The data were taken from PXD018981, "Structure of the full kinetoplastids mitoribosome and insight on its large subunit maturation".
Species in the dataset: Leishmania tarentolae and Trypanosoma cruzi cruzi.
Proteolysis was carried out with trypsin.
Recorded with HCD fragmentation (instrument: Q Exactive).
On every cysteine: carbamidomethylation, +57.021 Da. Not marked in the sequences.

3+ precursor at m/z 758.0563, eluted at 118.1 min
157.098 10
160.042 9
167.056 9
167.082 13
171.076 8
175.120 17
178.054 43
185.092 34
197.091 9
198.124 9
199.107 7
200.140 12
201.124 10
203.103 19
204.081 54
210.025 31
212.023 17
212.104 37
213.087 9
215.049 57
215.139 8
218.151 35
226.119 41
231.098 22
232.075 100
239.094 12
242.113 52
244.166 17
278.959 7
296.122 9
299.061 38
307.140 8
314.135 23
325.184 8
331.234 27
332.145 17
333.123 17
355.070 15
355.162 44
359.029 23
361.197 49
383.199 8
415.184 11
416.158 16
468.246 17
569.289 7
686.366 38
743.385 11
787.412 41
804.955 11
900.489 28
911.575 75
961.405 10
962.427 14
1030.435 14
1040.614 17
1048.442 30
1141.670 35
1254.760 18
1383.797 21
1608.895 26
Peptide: ACTTETPQELTEPVLRDLAK
Certainty: secure, 99%
Theoretical neutral mass: 2271.1417 Da; Error: +2.4 ppm; Explained intensity: 40%; Cleavages seen: 10 of 19; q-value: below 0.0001; From protein: Mitochondrial RNA binding complex 1 subunit (LtaPh_1615700, A0A640KEJ1); Location: 171-190
Assignments:
232.075,b2
911.575,y8
204.081,a2
355.162,int(PQE)
1141.670,y10
218.151,y2
331.234,y3
1608.895,y14
314.135,int(TTE-H2O)
1383.797,y12
1254.760,y11
1040.614,y9
332.145,int(TTE)
333.123,b3
468.246,int(PQEL)
416.158,b4-H2O
200.140,y2-H2O
804.955,y14 2+
201.124,y2-NH3